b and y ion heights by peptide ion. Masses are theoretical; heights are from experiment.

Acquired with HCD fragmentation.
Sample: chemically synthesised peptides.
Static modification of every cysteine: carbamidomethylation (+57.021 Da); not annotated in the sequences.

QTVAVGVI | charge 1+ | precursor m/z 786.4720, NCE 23
230.114 ... 12% (b_2)
329.182 ... 8% (b_3)
387.260 ... 8% (y_4)
400.219 ... 61% (b_4)
458.297 ... 19% (y_5)
499.287 ... 82% (b_5)
556.309 ... 61% (b_6)
557.366 ... 10% (y_6)
655.377 ... 100% (b_7)

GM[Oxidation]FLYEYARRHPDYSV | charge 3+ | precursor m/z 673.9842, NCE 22
118.086 ... 3% (y_1)
205.064 ... 36% (b_2)
205.118 ... 3% (y_2)
352.133 ... 17% (b_3)
368.182 ... 2% (y_3)
437.214 ... 4% (y_7++)
465.217 ... 5% (b_4)
580.261 ... 2% (y_5)
632.315 ... 3% (y_10++)
652.316 ... 1% (b_10++)
696.836 ... 8% (y_11++)
720.846 ... 5% (b_11++)
778.368 ... 41% (y_12++)
826.886 ... 4% (b_13++)
834.910 ... 32% (y_13++)
908.444 ... 100% (y_14++)
951.933 ... 5% (b_15++)

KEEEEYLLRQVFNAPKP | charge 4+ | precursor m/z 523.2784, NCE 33
116.071 ... 84% (y_1)
171.113 ... 12% (y_3++)
244.166 ... 13% (y_2)
258.145 ... 10% (b_2)
341.218 ... 52% (y_3)
387.187 ... 13% (b_3)
412.255 ... 20% (y_4)
516.230 ... 19% (b_4)
526.298 ... 55% (y_5)
528.801 ... 6% (y_9++)
585.343 ... 57% (y_10++)
595.806 ... 25% (b_9++)
641.885 ... 41% (y_11++)
645.273 ... 48% (b_5)
659.836 ... 100% (b_10++)
673.367 ... 13% (y_6)
709.370 ... 65% (b_11++)
723.417 ... 17% (y_12++)
782.904 ... 17% (b_12++)
808.336 ... 41% (b_6)
839.925 ... 13% (b_13++)
921.420 ... 7% (b_7)

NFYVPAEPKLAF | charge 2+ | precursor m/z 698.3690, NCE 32
166.086 ... 16% (y_1)
237.123 ... 3% (y_2)
262.119 ... 40% (b_2)
425.182 ... 100% (b_3)
436.747 ... 8% (y_8++)
524.250 ... 3% (b_4)
575.355 ... 42% (y_5)
704.398 ... 3% (y_6)
872.488 ... 62% (y_8)
971.556 ... 11% (y_9)
1134.619 ... 4% (y_10)

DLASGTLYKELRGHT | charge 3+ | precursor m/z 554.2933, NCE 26
229.118 ... 21% (b_2)
292.169 ... 1% (y_5++)
300.155 ... 6% (b_3)
387.187 ... 1% (b_4)
558.812 ... 1% (y_9++)
609.336 ... 1% (y_10++)
637.846 ... 10% (y_11++)
681.362 ... 39% (y_12++)
716.881 ... 100% (y_13++)
771.407 ... 2% (b_14++)

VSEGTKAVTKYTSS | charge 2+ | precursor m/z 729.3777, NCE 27
571.806 ... 33% (y_11++)
582.817 ... 67% (b_11++)
633.340 ... 100% (b_12++)
636.328 ... 33% (y_12++)
673.352 ... 33% (b_7)
676.856 ... 67% (b_13++)
679.844 ... 67% (y_13++)
686.336 ... 33% (y_6)
772.420 ... 67% (b_8)
856.441 ... 33% (y_8)
1001.563 ... 33% (b_10)

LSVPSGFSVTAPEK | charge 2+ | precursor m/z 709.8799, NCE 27
147.113 ... 2% (y_1)
201.123 ... 8% (b_2)
300.192 ... 2% (b_3)
373.208 ... 7% (y_3)
444.245 ... 3% (y_4)
545.293 ... 4% (y_5)
560.288 ... 100% (y_11++)
609.822 ... 16% (y_12++)
644.361 ... 2% (y_6)
731.393 ... 6% (y_7)
878.462 ... 3% (y_8)
935.483 ... 7% (y_9)
1022.515 ... 8% (y_10)
1119.568 ... 59% (y_11)
1218.636 ... 2% (y_12)
1305.668 ... 1% (y_13)

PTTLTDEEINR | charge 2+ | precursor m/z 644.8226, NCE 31
175.119 ... 6% (y_1)
199.108 ... 40% (b_2)
289.162 ... 7% (y_2)
300.155 ... 28% (b_3)
402.246 ... 9% (y_3)
413.239 ... 10% (b_4)
438.707 ... 2% (y_7++)
495.249 ... 2% (y_8++)
514.287 ... 5% (b_5)
531.289 ... 12% (y_4)
545.772 ... 1% (y_9++)
596.296 ... 2% (y_10++)
629.314 ... 4% (b_6)
660.331 ... 27% (y_5)
758.357 ... 2% (b_7)
775.358 ... 37% (y_6)
876.406 ... 100% (y_7)
887.399 ... 2% (b_8)
989.490 ... 46% (y_8)
1090.537 ... 81% (y_9)
1191.585 ... 42% (y_10)

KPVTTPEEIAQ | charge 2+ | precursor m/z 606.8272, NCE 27
147.076 ... 100% (y_1)
218.114 ... 91% (y_2)
226.155 ... 2% (b_2)
325.223 ... 6% (b_3)
331.198 ... 6% (y_3)
377.211 ... 1% (b_7++)
426.271 ... 5% (b_4)
441.732 ... 18% (b_8++)
460.240 ... 1% (y_4)
498.274 ... 15% (b_9++)
527.319 ... 16% (b_5)
533.793 ... 10% (b_10++)
686.336 ... 7% (y_6)
753.414 ... 5% (b_7)
787.383 ... 2% (y_7)
882.457 ... 35% (b_8)
995.541 ... 55% (b_9)
1066.578 ... 54% (b_10)

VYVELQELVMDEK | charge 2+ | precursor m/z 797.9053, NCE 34
147.113 ... 9% (y_1)
263.139 ... 100% (b_2)
276.155 ... 25% (y_2)
362.207 ... 15% (b_3)
391.182 ... 22% (y_3)
491.250 ... 8% (b_4)
522.223 ... 44% (y_4)
604.334 ... 2% (b_5)
621.291 ... 27% (y_5)
732.393 ... 2% (b_6)
734.375 ... 19% (y_6)
861.435 ... 2% (b_7)
863.418 ... 22% (y_7)
991.477 ... 17% (y_8)
1104.561 ... 24% (y_9)
1233.603 ... 21% (y_10)
1332.672 ... 16% (y_11)

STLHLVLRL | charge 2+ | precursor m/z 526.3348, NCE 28
132.102 ... 10% (y_1)
189.087 ... 11% (b_2)
288.203 ... 7% (y_2)
375.753 ... 100% (y_6++)
401.287 ... 13% (y_3)
432.295 ... 43% (y_7++)
439.230 ... 28% (b_4)
460.787 ... 24% (b_8++)
482.819 ... 10% (y_8++)
500.355 ... 44% (y_4)
552.314 ... 15% (b_5)
613.440 ... 64% (y_5)
651.382 ... 6% (b_6)
750.498 ... 35% (y_6)
764.466 ... 2% (b_7)
863.583 ... 9% (y_7)